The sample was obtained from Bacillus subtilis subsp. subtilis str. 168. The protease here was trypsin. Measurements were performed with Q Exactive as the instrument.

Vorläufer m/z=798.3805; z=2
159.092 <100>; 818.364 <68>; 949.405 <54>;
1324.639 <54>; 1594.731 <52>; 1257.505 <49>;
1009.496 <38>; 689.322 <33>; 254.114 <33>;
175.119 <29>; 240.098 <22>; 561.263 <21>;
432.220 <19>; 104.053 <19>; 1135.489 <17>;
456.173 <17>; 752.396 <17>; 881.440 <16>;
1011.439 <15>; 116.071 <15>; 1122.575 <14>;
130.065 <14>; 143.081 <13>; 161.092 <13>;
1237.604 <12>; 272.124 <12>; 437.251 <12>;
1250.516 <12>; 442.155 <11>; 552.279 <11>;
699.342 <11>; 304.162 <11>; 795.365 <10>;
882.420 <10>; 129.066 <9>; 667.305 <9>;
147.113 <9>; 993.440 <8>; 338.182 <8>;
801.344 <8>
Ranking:
- E[+14.0157]QSDIQETVDVYR - strong
Chemical formula: C67H106N18O27 | Mass error: -0.6 ppm | Explained intensity: 34% | Bond coverage: 10 of 12 | From protein: Peptide chain release factor 1 (prfA, P45872) | Stretches of unproven order: E1-Q2, T8-V9
Interpreted peaks:
ion	m/z
a1	116.071
y1	175.119
b2-H2O	254.114
b2	272.124
y2	338.182
y7-H2O++	432.220
y3	437.251
b4-H2O	456.173
y4	552.279
y6	752.396
y7	881.440
y8	1009.496
y9	1122.575
y10	1237.604
y11	1324.639